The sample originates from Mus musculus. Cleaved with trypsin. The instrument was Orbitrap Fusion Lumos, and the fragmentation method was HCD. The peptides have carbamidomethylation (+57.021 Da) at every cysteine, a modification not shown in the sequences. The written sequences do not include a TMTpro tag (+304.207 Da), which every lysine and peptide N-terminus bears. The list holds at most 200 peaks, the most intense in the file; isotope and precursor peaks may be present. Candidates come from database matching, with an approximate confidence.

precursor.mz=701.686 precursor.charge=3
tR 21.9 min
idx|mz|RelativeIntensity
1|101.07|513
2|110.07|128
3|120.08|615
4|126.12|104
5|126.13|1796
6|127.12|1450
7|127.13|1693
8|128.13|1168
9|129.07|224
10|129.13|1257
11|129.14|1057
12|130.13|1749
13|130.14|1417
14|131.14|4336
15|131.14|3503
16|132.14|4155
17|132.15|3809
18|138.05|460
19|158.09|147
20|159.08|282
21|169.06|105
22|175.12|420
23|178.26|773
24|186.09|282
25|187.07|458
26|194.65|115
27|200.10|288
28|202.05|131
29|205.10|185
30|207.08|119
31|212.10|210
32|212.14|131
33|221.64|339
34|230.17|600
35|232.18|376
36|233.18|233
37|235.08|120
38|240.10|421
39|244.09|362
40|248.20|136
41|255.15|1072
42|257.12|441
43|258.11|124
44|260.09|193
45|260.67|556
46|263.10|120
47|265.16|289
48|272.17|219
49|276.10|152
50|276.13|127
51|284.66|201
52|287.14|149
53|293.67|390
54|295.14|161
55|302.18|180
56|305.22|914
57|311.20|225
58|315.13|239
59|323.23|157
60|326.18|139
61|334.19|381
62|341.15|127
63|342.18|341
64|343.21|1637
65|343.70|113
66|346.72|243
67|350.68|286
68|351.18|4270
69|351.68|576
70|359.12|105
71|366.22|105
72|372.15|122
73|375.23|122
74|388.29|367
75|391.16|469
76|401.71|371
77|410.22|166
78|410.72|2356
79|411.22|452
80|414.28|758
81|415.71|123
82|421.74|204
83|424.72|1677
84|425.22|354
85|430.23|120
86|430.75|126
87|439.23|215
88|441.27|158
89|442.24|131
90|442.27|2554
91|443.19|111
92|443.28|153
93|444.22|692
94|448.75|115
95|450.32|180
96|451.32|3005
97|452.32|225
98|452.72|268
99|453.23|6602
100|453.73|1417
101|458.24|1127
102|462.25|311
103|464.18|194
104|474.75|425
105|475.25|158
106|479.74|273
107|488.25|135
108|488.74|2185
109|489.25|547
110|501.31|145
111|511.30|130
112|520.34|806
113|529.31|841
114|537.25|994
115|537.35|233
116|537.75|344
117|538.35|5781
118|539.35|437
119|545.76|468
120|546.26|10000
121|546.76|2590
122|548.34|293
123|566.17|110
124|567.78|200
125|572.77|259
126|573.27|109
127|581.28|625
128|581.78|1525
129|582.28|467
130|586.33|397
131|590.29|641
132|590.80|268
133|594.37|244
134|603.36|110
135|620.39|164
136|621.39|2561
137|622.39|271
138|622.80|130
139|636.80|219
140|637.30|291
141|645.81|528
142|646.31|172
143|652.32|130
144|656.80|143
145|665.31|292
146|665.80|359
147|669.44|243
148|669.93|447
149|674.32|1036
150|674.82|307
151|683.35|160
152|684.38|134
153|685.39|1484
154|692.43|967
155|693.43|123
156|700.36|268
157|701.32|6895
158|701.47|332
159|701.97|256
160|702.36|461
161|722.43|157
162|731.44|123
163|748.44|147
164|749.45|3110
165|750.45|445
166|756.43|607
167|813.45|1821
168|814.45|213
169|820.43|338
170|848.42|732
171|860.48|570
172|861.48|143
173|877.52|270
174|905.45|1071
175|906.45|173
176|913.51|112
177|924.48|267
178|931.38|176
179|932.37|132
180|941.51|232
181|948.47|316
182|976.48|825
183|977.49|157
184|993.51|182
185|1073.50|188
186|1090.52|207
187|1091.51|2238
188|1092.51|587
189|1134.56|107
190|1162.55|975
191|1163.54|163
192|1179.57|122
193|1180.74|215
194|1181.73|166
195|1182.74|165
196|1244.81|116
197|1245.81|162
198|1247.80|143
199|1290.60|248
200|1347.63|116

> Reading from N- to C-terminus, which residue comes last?
The residue is lysine (K).

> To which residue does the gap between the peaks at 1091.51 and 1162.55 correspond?
Here the gap is 71.04, a match for alanine (A) with its residue mass of 71.04.

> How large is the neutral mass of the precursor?
Take the m/z, subtract 1.00728, multiply what remains by 3, and you get 2102.036 Da.

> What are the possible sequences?
HSGDFGADAQGAM[Oxidation]SK [secure, 99%]

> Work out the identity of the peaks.
546.26 = b8²⁺, 453.23 = b6²⁺, 538.35 = y2, 131.14 = reporter ion, 351.18 = b4²⁺, 132.14 = reporter ion, 132.15 = reporter ion, 131.14 = reporter ion, 749.45 = y5-CH4SO, 451.32 = y1, 546.76 = b8²⁺+i, 621.39 = y3-CH4SO, 442.27 = b1, 1091.51 = b8, 488.74 = b7²⁺, 813.45 = y5, 126.13 = reporter ion, 130.13 = reporter ion, 127.13 = reporter ion, 424.72 = b5²⁺, 581.78 = b9²⁺, 685.39 = y3, 127.12 = reporter ion, 130.14 = reporter ion, 453.73 = b6²⁺+i, 129.13 = reporter ion, 128.13 = reporter ion, 905.45 = b6, 129.14 = reporter ion, 674.32 = b11²⁺, 537.25 = b8-H2O²⁺, 1162.55 = b9, 692.43 = y4-CH4SO, 305.22 = whole tag, 529.31 = b2, 976.48 = b7, 520.34 = y2-H2O, 414.28 = a1, 848.42 = b5, 444.22 = b6-H2O²⁺, 120.08 = F immonium, 756.43 = y4, 1092.51 = b8+i, 351.68 = b4²⁺+i, 260.67 = y2-H2O²⁺, 489.25 = b7²⁺+i, 645.81 = b10²⁺, 101.07 = Q immonium, 391.16 = int(DFGA), 582.28 = b9²⁺+i, 187.07 = int(AD), 750.45 = y5-CH4SO+i, 257.12 = int(AQG), 539.35 = y2+i, 586.33 = b3, 293.67 = b3²⁺, 334.19 = y3-H2O²⁺, 244.09 = int(GAD), 665.80 = b11-NH3²⁺, 425.22 = b5²⁺+i, 537.75 = b8-H2O²⁺+i, 342.18 = b4-H2O²⁺, 221.64 = b1²⁺, 820.43 = a5, 462.25 = y6-H2O²⁺, 674.82 = b11²⁺+i, 665.31 = b11-H2O²⁺, 637.30 = b10-H2O²⁺+i, 265.16 = b2²⁺, 200.10 = int(AQ), 159.08 = int(AD-CO), 186.09 = int(QG), 479.74 = b7-H2O²⁺, 622.39 = y3-CH4SO+i, 924.48 = y6-NH3, 572.77 = b9-H2O²⁺, 1290.60 = b10, 315.13 = int(DAQ), 941.51 = y6, 452.32 = y1+i, 129.07 = int(GA), 636.80 = b10-H2O²⁺, 814.45 = y5+i, 284.66 = b3-H2O²⁺, 260.09 = int(SGD), 1073.50 = b8-H2O, 205.10 = int(FG), 906.45 = b6+i, 646.31 = b10²⁺+i, 1163.54 = b9+i, 683.35 = b4-H2O, 977.49 = b7+i, 443.28 = b1+i, 276.10 = int(GAM[Oxidation]), 158.09 = int(QG-CO), 501.31 = a2, 511.30 = b2-H2O, 110.07 = H immonium, 276.13 = int(FGA), 258.11 = int(ADA), 415.71 = b5-H2O²⁺, 693.43 = y4-CH4SO+i, 372.15 = int(DAQG), 263.10 = int(DF), 235.08 = int(M[Oxidation]S), 207.08 = int(M[Oxidation]S-CO), 1347.63 = b11, 126.12 = reporter ion